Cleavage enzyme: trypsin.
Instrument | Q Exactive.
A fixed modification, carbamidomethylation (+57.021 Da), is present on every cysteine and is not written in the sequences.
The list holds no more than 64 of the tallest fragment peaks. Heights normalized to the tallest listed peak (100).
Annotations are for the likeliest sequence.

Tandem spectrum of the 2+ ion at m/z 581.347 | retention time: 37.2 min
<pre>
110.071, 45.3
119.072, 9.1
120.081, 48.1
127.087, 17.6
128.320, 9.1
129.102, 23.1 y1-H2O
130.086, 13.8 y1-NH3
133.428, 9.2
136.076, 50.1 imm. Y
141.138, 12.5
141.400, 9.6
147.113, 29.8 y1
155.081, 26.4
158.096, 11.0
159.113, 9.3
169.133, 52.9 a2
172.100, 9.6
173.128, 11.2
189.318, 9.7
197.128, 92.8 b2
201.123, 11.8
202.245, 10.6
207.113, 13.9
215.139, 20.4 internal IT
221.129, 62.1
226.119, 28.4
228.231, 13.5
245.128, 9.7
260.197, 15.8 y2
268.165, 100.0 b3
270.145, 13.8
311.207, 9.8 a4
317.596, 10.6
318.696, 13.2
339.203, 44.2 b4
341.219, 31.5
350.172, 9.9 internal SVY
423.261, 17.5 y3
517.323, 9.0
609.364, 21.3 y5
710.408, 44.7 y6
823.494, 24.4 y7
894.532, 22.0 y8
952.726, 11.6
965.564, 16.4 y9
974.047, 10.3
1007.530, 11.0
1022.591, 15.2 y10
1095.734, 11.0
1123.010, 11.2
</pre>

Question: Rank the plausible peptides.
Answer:
1. [+26.0157]-IGAAITSVYLK (90%)